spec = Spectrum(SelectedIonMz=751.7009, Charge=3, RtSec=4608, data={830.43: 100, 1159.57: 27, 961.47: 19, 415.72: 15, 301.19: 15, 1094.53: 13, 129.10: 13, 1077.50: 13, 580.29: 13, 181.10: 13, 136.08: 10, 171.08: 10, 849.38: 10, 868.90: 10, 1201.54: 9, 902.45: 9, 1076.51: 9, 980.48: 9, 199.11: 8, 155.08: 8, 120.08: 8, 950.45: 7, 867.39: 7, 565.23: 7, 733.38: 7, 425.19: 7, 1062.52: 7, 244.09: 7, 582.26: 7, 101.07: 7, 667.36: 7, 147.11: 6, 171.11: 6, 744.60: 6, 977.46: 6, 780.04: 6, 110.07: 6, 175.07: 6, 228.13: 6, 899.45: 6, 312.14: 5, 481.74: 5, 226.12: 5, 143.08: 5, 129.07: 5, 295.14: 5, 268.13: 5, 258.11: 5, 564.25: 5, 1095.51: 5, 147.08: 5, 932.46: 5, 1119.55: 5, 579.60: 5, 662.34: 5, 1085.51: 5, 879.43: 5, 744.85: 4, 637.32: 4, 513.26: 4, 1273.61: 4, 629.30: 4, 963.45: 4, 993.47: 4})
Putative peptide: QHSQTPSTLNPTMPASERTVA (confidence 90%)
Modified residues: none; Monoisotopic mass: 2252.0855 Da; Precursor error: -2.1 ppm; Matched intensity: 59%; Bond coverage: 9 of 20; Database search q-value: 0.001; Source protein: Ras/Rap GTPase-activating protein SynGAP (SYNGAP1, Q96PV0); Location: 1136-1156; Organism: Homo sapiens; Observed mass: 2252.081 Da; Cleavage: one end was not made by the enzyme; Residues whose order the peaks leave open: Q1-T5, P6-T8, S16-A21
Peak assignments: a1 101.07 | immonium H 110.07 | y2-H2O 171.11 | int. TP-H2O 181.10 | int. TP 199.11 | int. LN 228.13 | y8++ 415.72 | b8-H2O++ 425.19 | b9-H2O++ 481.74 | int. PSTLN 513.26 | b5-H2O 564.25 | b5-NH3 565.23 | y11++ 580.29 | b5 582.26 | y6 662.34 | y7 733.38 | y8 830.43 | b8-H2O 849.38 | b8 867.39 | y9 961.47 | b9-NH3 963.45 | b9 980.48 | y10 1062.52 | b10-H2O 1076.51 | b10-NH3 1077.50 | b10 1094.53 | y11 1159.57 | y12 1273.61

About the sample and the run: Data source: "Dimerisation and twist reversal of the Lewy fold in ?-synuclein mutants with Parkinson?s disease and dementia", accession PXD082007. The specimen is from Homo sapiens. Sample details: material: brain; extract: sarkosyl-insoluble fraction; method: label-free LC-MS/MS, Q Exactive Plus. Proteins were proteolysed with trypsin. Fragmented by HCD.